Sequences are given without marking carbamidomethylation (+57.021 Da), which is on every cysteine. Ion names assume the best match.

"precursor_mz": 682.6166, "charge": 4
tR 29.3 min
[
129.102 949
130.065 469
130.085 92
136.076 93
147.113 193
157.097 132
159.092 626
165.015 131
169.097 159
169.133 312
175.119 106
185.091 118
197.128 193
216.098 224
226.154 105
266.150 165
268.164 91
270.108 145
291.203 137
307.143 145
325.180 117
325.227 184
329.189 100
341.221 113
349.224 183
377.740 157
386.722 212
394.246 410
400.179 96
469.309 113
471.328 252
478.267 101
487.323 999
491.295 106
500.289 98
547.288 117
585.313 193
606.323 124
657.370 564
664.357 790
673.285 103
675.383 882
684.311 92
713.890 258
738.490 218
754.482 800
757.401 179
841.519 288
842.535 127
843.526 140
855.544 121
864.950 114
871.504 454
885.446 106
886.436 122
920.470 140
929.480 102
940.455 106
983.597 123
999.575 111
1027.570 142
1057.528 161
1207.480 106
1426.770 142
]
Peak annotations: 147.113 (y1 +K); 487.323 (y4 +P[+15.9949]VK); 754.482 (y7 +PAV); 841.519 (y8 +S); 1426.770 (y13); 713.890 (y13(2+)); 757.401 (y14(2+) +S); 864.950 (y16(2+) +SQ); 226.154 (b2 +KP); 394.246 (b4 +PA); 491.295 (b5 +P); 675.383 (b7 +PS); 386.722 (b8(2+) +P); 871.504 (b9 +V); 500.289 (b10(2+) +Q); 129.102 (y1-H2O); 130.085 (y1-NH3); 920.470 (y17-NH3(2+)); 657.370 (b7-H2O); 329.189 (b7-H2O(2+)); 157.097 (internal PS-CO); 169.097 (internal PA); 169.133 (internal PV-CO); 185.091 (internal PS); 197.128 (internal PV); 216.098 (internal QS); 266.150 (internal PPA); 268.164 (internal PAV); 341.221 (internal P[+15.9949]VK); 478.267 (internal PPSPV); 547.288 (internal PPAPPS); 606.323 (internal PPSPVQ); 159.092 (immonium W)
Peptide call: KPPAPPSPVQSQSPSTNWSPAVP[+15.9949]VKK, probability 0.55; else KPPAPPSPVQSQSPSTNWSP[+15.9949]AVPVKK, probability 0.10; else another sequence or form, probability 0.35

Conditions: Organism(s): Homo sapiens. Digestion: trypsin. MS2 spectra: HCD, acquired on Orbitrap Exploris 480.